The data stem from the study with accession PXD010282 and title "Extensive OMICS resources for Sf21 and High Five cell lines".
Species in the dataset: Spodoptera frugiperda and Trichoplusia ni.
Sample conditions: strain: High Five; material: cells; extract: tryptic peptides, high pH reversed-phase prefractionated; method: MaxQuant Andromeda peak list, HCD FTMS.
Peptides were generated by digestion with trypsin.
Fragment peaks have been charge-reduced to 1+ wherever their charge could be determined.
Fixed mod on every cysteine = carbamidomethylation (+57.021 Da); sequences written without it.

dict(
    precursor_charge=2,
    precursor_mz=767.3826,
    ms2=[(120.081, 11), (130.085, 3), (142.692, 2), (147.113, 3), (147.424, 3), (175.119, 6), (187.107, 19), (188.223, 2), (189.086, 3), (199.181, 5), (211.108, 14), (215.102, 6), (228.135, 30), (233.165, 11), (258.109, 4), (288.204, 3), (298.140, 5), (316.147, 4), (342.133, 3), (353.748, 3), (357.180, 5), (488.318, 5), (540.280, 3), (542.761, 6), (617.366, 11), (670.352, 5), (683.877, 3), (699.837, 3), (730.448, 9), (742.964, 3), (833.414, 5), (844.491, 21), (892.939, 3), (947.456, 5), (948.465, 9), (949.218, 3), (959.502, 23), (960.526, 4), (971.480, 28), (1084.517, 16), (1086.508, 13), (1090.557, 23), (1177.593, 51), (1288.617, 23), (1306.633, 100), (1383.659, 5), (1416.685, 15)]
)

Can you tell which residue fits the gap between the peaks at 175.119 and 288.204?
For a gap of 113.085, the match is leucine or isoleucine (L/I), with residue mass 113.084.

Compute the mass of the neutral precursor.
1532.751 Da, the result of (m/z minus 1.00728) times 2.

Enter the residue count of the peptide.
Residues: 13.

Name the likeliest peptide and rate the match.
VQESMDNIETVIR
Estimated probability: 99%

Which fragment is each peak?
y1 175.119, b2-NH3 211.108, b2 228.135, int. QE 258.109, y2 288.204, b3 357.180, y4 488.318, y5 617.366, y6 730.448, y7 844.491, y9 1090.557, y10 1177.593, y11-H2O 1288.617, y11 1306.633, y12-H2O 1416.685

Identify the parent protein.
Large ribosomal subunit protein uL29m (SFRICE_002484, A0A2H1W2X7, Spodoptera frugiperda), residues 144 to 156; number of other genes with the same peptide: 1.

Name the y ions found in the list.
y1, y2, y4, y5, y6, y7, y9, y10 and y11.

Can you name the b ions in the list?
b2 and b3.

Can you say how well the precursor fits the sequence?
The calculated value is m/z 767.3825, and the resulting error is +0.1 ppm.